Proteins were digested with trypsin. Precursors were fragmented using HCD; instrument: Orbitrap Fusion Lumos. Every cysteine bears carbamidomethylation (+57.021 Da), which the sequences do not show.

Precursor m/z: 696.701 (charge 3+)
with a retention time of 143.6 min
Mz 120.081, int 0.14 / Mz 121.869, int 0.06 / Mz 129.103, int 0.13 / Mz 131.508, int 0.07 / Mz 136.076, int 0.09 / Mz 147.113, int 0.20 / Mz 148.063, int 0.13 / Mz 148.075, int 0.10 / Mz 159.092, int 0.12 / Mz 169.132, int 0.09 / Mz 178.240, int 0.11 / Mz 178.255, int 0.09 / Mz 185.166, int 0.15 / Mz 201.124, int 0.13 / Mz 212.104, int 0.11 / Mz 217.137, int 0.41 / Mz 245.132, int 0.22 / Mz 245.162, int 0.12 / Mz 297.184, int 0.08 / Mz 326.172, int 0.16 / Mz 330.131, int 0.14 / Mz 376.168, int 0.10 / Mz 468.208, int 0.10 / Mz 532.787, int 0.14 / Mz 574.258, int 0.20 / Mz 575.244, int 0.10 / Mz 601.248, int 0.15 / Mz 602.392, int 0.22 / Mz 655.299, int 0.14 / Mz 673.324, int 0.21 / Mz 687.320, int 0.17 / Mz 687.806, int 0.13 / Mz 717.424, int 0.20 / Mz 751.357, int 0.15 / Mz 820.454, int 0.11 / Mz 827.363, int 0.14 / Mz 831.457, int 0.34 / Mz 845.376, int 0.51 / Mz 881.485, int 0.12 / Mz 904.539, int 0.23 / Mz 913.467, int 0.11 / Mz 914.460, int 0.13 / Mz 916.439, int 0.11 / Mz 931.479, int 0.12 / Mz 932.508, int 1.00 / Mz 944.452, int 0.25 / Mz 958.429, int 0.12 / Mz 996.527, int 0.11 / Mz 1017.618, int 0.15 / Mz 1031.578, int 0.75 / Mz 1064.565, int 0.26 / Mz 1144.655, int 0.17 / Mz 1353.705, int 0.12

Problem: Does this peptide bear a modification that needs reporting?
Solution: Modifications to report: none.

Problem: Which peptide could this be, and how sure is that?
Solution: MLVDDVGDVIVTNDGATILK, probability 99%

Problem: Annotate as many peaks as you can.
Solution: y_1-H2O (129.103); y_1 (147.113); internal VT (201.124); a_2 (217.137); b_2 (245.132); internal VDD (330.131); b_5 (574.258); y_6 (602.392); b_6-H2O (655.299); b_6 (673.324); y_7 (717.424); b_8-H2O (827.363); y_8 (831.457); b_8 (845.376); y_18-H2O(2+) (913.467); y_9 (932.508); b_9 (944.452); y_10 (1031.578); y_11 (1144.655)